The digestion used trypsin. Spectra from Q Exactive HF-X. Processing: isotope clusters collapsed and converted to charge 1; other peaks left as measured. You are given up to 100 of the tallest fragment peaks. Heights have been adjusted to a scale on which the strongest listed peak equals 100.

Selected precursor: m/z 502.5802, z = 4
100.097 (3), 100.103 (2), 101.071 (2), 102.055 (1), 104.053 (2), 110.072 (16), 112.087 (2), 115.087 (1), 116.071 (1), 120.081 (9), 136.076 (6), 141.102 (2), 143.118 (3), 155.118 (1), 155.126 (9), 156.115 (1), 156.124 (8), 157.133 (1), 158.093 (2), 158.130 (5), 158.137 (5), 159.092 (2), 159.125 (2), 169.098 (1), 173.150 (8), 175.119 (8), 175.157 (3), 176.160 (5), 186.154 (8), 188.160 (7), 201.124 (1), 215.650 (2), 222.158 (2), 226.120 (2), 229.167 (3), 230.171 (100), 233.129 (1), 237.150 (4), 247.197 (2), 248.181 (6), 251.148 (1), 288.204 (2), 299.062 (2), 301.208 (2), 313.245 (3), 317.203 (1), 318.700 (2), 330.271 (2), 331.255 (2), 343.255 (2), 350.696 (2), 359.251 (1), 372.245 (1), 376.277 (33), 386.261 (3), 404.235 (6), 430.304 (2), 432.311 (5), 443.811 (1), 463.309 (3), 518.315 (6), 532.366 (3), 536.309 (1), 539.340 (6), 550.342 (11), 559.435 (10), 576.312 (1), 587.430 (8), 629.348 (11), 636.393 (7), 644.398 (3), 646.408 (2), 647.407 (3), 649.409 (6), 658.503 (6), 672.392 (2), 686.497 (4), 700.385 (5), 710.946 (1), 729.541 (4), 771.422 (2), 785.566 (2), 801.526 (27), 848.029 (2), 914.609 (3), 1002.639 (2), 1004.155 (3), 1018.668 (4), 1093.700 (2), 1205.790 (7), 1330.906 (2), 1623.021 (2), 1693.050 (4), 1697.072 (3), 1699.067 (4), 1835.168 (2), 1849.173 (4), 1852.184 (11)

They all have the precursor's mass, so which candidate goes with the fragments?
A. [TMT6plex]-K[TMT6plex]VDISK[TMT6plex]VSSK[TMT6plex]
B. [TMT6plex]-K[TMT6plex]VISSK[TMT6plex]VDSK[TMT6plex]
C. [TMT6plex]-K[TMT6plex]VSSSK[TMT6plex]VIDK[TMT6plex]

A
In terms of matched b and y ions, the counts are 10 for A, 7 for B and 4 for C.

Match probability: 99%
Peak annotations: 230.17: whole tag, 359.25: y1-NH3, 376.28: y1, 463.31: y2, 550.34: y3, 559.44: a1, 587.43: b1, 649.41: y4, 658.50: a2, 686.50: b2, 710.95: y9 2+, 801.53: b3, 914.61: b4, 1004.16: precursor 2+, 1093.70: y6